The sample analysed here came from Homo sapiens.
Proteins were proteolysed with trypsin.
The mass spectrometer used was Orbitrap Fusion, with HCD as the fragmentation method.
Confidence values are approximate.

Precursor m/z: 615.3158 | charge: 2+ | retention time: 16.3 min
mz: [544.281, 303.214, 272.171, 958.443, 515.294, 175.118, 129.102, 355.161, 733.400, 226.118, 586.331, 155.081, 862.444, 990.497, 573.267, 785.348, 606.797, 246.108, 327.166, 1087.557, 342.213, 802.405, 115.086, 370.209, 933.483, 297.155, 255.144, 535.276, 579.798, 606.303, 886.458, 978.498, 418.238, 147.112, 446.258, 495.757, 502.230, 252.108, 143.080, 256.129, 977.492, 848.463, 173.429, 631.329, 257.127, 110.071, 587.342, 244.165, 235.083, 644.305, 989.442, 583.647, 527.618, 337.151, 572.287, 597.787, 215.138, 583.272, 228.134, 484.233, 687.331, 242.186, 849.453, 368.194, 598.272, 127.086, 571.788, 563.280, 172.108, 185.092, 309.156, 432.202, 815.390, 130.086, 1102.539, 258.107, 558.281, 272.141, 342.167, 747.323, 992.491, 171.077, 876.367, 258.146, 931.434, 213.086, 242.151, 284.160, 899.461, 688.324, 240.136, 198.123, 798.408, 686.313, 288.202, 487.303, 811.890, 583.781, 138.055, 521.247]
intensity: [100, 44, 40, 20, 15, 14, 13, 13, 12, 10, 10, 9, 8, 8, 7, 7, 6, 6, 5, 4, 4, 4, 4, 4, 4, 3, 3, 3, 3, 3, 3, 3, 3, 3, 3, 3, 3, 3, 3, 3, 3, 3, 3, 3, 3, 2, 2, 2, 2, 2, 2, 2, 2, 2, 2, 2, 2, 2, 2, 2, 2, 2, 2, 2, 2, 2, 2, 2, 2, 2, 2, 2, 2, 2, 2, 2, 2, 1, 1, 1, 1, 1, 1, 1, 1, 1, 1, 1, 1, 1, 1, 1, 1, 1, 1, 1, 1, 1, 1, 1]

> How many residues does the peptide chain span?
It contains 12 residues.

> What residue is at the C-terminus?
R (arginine).

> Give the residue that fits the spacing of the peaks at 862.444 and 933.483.
The separation is 71.039, consistent with alanine (A) at residue mass 71.037.

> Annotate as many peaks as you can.
y1+ +R	175.12
y2+ +K	303.21
y3+ +N(+0.98)	418.24
y4+ +P	515.29
y5+ +A	586.33
y6+ +F	733.40
y7+ +E	862.44
y8+ +A	933.48
y9+ +G	990.50
y9++	495.76
y10+ +P	1087.56
y10++	544.28
y11++ +A	579.80
b2+ +AA	143.08
b3+ +P	240.14
b4+ +G	297.16
b5+ +A	368.19
b7+ +EF	644.31
y10-H2O++	535.28
a2+	115.09
prec-H2O++	606.30
prec-NH3++	606.80
internal PG-CO	127.09
internal PG	155.08
internal PN(+0.98)-CO	185.09
internal PN(+0.98)	213.09
internal APG	226.12
internal GAE	258.11
internal PGAE	355.16
internal PGAEF	502.23
internal PGAEFA	573.27

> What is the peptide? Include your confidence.
#1 AAPGAEFAPN(+0.98)KR | 99%

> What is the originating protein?
Non-POU domain-containing octamer-binding protein (NONO, Q15233), residues 457 to 468.